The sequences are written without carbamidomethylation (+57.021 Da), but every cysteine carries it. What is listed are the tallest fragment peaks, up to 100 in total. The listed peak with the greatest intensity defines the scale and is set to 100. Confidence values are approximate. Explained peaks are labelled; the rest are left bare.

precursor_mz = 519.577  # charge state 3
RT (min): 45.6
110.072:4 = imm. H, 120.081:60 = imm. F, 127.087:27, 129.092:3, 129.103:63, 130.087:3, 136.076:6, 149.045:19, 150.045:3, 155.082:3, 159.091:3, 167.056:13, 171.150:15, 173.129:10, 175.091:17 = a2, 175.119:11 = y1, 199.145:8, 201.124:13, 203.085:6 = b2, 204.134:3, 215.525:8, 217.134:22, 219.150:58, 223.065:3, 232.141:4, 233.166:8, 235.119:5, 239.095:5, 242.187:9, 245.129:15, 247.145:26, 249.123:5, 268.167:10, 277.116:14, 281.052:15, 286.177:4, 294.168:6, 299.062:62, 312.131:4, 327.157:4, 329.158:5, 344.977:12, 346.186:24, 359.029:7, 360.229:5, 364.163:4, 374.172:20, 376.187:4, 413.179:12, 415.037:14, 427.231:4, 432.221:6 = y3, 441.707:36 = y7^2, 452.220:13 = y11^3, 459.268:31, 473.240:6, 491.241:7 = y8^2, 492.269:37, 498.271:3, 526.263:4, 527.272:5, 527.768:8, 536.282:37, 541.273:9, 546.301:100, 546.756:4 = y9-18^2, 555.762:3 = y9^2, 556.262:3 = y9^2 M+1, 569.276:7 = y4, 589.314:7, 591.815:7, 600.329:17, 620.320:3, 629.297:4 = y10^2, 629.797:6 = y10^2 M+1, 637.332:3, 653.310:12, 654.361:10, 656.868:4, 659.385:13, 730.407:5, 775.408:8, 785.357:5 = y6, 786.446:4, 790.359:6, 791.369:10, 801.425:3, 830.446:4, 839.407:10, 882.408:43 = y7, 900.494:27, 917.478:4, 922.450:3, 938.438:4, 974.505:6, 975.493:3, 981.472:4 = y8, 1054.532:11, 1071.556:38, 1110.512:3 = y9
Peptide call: AMPFEVPSEHQER
Posterior probability: 0.99
Modifications: none
Bonds covered: 9 of 12
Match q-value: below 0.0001
Protein match: Cytochrome c oxidase subunit Vb (COX5b, D8LFS3)
Location: 83-95
Organism: Ectocarpus siliculosus
Neutral mass: 1555.709 Da
Probably mixed in: VFIKPGSGNISINGR [z=3] - y2 232.141, b2 247.145, y3 346.186, b3 360.229, y4 459.268, y5 546.301, y6 659.385, b8 786.446, y8 830.446, b9 900.494, y9 917.478, y10 974.505, y11 1071.556

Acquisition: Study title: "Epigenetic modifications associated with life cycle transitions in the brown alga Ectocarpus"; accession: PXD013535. Species: Ectocarpus siliculosus. Histones acid-extracted from isolated nuclei, TCA-precipitated, separated on 14% SDS-PAGE; bands excised and digested with trypsin/LysC (or chymotrypsin, ArgC, elastase); nanoLC-MS/MS on Q Exactive HF-X or TripleTOF 6600, Mascot search. The sample: strain: Ec32; material: histones from isolated nuclei; extract: acid-extracted histones, SDS-PAGE gel band, protease digest. The peptides result from digestion with trypsin. Mass spectrometer Q Exactive HF-X, fragmentation HCD.